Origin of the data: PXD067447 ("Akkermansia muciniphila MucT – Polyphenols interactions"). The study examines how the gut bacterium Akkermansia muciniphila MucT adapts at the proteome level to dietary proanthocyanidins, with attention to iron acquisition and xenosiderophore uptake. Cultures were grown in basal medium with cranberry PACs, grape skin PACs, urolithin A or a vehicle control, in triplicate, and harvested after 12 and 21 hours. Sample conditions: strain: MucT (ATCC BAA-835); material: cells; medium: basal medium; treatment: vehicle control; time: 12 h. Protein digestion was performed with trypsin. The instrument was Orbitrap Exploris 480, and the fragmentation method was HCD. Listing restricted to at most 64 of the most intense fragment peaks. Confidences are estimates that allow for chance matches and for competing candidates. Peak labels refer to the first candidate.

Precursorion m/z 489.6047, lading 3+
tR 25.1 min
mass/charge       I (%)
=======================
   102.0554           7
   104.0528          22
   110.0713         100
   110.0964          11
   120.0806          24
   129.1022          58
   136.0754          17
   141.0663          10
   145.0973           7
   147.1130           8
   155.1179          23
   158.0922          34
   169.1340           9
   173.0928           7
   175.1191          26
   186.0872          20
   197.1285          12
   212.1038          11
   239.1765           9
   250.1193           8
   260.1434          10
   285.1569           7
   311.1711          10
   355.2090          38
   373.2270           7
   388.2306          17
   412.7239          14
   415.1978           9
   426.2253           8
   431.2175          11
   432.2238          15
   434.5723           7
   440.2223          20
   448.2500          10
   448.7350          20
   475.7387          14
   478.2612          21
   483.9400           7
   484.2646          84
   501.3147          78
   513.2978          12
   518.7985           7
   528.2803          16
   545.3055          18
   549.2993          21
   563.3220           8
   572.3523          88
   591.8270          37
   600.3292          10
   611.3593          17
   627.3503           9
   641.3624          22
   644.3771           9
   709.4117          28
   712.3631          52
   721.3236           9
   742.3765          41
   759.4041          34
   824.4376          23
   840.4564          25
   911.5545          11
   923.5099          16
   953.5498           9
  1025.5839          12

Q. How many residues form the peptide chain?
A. Number of residues: 14.

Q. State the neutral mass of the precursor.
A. It comes to 1465.792 Da, via (m/z − 1.00728) × 3.

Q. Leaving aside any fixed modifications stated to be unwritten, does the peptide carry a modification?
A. Nope.

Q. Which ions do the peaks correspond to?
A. 175.1191 y1 +R; 448.2500 y4 +SSV; 549.2993 y5 +T; 712.3631 y6 +Y; 840.4564 y7 +K; 953.5498 y8 +L; 563.3220 y10++ +TA; 591.8270 y11++ +G; 641.3624 y12++ +V; 186.0872 b2 +NA; 285.1569 b3 +V; 627.3503 b7; 158.0922 a2; 136.0754 immonium Y

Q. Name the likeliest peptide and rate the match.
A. NAVGTALKYTSSVR (high)

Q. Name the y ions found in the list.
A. y1, y4, y5, y6, y7, y8, y10, y11 and y12.

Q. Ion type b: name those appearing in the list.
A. b2, b3 and b7.

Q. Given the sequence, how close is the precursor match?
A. Error in ppm: +2.3 (calculated m/z 489.6036).

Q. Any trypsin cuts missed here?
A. 1, on the C-terminal side of K8.